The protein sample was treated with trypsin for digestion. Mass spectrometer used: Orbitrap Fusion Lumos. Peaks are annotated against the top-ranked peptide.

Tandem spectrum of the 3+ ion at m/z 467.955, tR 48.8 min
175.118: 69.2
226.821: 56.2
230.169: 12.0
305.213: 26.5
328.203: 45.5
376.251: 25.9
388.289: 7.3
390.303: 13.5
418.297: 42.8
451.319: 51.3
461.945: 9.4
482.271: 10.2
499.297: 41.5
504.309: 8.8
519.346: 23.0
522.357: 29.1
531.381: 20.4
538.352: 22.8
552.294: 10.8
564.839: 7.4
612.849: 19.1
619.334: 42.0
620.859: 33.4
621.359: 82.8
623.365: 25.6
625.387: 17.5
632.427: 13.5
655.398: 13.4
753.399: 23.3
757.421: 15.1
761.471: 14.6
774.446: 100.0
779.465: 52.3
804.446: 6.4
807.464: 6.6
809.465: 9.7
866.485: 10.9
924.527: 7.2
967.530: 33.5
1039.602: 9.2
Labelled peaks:
y1 175.118
y4 499.297
y5 655.398
y5++ 328.203
b1 418.297
b2 519.346
b3 632.427
b7++ 564.839
y4-NH3 482.271
y6-NH3 753.399
y7-NH3 866.485
y8-NH3 967.530
a1 390.303
p-H2O+++ 461.945
tag ion 305.213
Suggested sequence: [+304.2071]-ITIN[+0.9840]RPQVR
Match confidence: high, 99%
Other candidates: none in contention
Modifications: a TMTpro tag on the N-terminus and deamidation on N4 | Theoretical neutral mass: 1400.8424 Da | Matched intensity: 36% | Bond coverage: 7 of 8 | Precursor neutral mass: 1400.843 Da | Order taken from the database: P6-Q7